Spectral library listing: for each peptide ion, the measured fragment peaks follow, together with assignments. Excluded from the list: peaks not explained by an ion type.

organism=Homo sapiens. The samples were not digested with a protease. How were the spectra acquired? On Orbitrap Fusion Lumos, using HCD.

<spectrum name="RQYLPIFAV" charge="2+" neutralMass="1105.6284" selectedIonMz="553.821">
<mass_to_charge>118.086 120.081 136.075 189.123 281.160 324.228 329.687 336.192 358.213 386.228 448.229 459.764 533.319 546.329 561.314 743.455 771.451 890.523 918.519 961.561 989.555</mass_to_charge>
<relInt>8 46 5 21 6 31 18 2 2 2 2 4 4 2 27 19 100 13 45 7 14</relInt>
<annotation>"y_1" "immonium F" "immonium Y" "y_2" "b_4^2" "LPI internal" "b_5^2" "y_3" "PIF internal" "b_6^2" "b_3" "b_7^2" "a_4" "y_5" "b_4" "a_6" "b_6" "a_7" "b_7" "a_8" "b_8"</annotation>
</spectrum>
Confidence: 99%

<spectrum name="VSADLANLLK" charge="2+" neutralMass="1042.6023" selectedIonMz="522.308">
<mass_to_charge>129.102 147.112 159.113 169.097 187.108 240.134 260.196 274.103 299.171 373.171 373.280 487.323 558.361 671.446 786.472 857.509 926.539 944.541</mass_to_charge>
<relInt>11 7 37 13 37 10 5 5 5 6 5 9 25 27 41 87 8 100</relInt>
<annotation>"y_1-H2O" "y_1" "a_2" "b_2-H2O" "b_2" "b_3-H2O" "y_2" "SAD internal" "LAN internal" "b_4" "y_3" "y_4" "y_5" "y_6" "y_7" "y_8" "y_9-H2O" "y_9"</annotation>
</spectrum>
Confidence: 99%

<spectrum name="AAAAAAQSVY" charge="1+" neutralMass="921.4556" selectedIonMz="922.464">
<mass_to_charge>115.087 143.082 182.081 214.119 257.161 269.124 271.140 285.156 287.135 297.156 315.166 328.198 342.177 356.193 358.172 399.235 427.230 478.230 555.289 624.310 642.320</mass_to_charge>
<relInt>4 13 7 47 17 13 13 81 8 12 7 30 11 100 7 16 51 11 12 16 10</relInt>
<annotation>"a_2" "b_2" "y_1" "b_3" "a_4" "AQS-H2O internal" "AAQ internal" "b_4" "AQS internal" "QSV-H2O internal" "QSV internal" "a_5" "AAAQ internal" "b_5" "AAQS internal" "a_6" "b_6" "y_4-H2O" "b_7" "b_8-H2O" "b_8"</annotation>
</spectrum>
Confidence: 99%

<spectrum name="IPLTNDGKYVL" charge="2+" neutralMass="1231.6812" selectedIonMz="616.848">
<mass_to_charge>132.102 136.076 183.149 186.123 211.144 231.170 235.144 263.139 312.192 324.228 492.761 501.766 541.261 551.301 560.306 579.350 607.843 654.346 694.375 711.369 808.422 839.463 891.456 909.467 984.515 1002.528 1022.552 1119.605</mass_to_charge>
<relInt>12 42 62 7 54 23 25 17 12 10 13 26 12 42 100 12 7 11 7 10 16 41 22 59 12 18 34 28</relInt>
<annotation>"y_1" "immonium Y" "a_2" "GK internal" "b_2" "y_2" "YV-CO internal" "YV internal" "PLT internal" "b_3" "b_9-H2O^2" "b_9^2" "PLTND internal" "b_10^2" "y_10^2" "y_5" "parent-H2O^2" "b_6" "y_6" "b_7" "y_7" "b_8" "y_8-H2O" "y_8" "b_9-H2O" "b_9" "y_9" "y_10"</annotation>
</spectrum>
Confidence: 99%

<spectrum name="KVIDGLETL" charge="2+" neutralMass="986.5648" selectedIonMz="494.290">
<mass_to_charge>132.102 200.176 213.087 215.139 228.170 231.097 233.149 286.139 323.243 341.254 344.181 385.208 399.224 415.182 456.281 485.283 485.312 513.303 598.393 608.377 609.366 626.387 629.313 727.436 737.420 742.396 755.430 828.483 838.468 841.469 856.477</mass_to_charge>
<relInt>60 7 9 23 5 5 90 14 7 18 15 5 9 16 16 16 10 22 14 6 6 57 14 19 13 10 100 9 23 7 42</relInt>
<annotation>"y_1" "a_2" "ET-H2O internal" "y_2-H2O" "b_2" "ET internal" "y_2" "IDG internal" "b_3-H2O" "b_3" "y_3-H2O" "VIDG internal" "IDGL internal" "DGLE internal" "b_4" "parent-H2O^2" "a_5" "b_5" "a_6" "b_6-H2O" "b_6-NH3" "b_6" "y_6-H2O" "a_7" "b_7-H2O" "y_7-H2O" "b_7" "a_8" "b_8-H2O" "y_8-H2O" "b_8"</annotation>
</spectrum>
Confidence: 99%